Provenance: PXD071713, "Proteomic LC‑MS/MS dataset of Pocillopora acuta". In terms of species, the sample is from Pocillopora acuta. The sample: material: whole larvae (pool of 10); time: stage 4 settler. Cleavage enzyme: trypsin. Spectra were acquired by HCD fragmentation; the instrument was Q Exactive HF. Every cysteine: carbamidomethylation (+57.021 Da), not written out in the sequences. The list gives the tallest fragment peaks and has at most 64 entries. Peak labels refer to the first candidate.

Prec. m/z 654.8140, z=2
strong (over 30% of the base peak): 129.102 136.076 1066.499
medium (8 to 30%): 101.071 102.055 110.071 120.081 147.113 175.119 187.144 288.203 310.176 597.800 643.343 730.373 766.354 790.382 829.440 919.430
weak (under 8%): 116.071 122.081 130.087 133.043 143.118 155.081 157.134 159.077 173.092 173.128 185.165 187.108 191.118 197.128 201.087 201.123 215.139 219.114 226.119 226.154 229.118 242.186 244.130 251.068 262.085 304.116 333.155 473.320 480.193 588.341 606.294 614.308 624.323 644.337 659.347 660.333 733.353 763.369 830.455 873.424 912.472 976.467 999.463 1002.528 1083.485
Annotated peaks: 102.06 is imm E; 120.08 is imm F; 175.12 is y1; 191.12 is a2; 219.11 is b2; 288.20 is y2; 333.16 is b3; 480.19 is b4; 643.34 is y5; 730.37 is y6; 829.44 is y7; 912.47 is y8-CH4SO; 976.47 is y8
Candidates, best first:
1. AFNM(+15.99)VSPEELR 99%
PTMs: oxidation on M4; Precursor error: -3.5 ppm; Bond coverage: 7 of 10; Neutral mass: 1307.613 Da; Stretches of unproven order: A1-F2, P7-E9